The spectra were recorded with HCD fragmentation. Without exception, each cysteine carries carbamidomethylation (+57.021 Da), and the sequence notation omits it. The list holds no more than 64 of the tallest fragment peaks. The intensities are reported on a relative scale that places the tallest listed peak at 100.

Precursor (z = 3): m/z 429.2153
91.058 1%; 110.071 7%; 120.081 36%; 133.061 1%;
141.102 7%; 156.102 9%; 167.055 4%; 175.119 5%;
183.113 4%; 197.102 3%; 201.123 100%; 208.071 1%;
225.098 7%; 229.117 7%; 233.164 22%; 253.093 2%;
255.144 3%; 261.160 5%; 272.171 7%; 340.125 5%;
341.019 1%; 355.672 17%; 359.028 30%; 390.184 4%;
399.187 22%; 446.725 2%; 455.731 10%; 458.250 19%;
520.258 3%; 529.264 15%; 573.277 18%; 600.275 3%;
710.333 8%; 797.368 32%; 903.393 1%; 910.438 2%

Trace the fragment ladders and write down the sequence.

The neutral mass is 1284.624 Da for the 3+ precursor at m/z 429.2153.

y series, C-terminal residue first, counted from water plus a proton (19.018):
y1 175.119: +156.101 = R
y2 272.171: +97.052 = P
y3 458.250: +186.079 = W
y4 573.277: +115.027 = D
y5 710.333: +137.056 = H
y6 797.368: +87.035 = S
End of the y ladder to MH+: 488.26 = a stretch that the mass alone does not identify

Combined: (488.26 Da)SHDWPR. These steps give only the mass of each gap.

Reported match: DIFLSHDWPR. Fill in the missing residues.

488.26 = DIFL (calculated 488.263)
Whole peptide: calculated 1284.625 Da, measured 1284.624.

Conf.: 0.99
Marked peaks:
201.123  a2
120.081  imm. F
797.368  y6
233.164  int(IF-CO)
399.187  y6++
458.250  y3
573.277  y4
355.672  y5++
529.264  y8++
455.731  y7++
710.333  y5
229.117  b2
225.098  int(SH)
110.071  imm. H
272.171  y2
261.160  int(IF)
340.125  int(SHD)
175.119  y1
390.184  y6-H2O++
520.258  y8-H2O++
255.144  y2-NH3
197.102  int(SH-CO)
253.093  int(HD)
446.725  y7-H2O++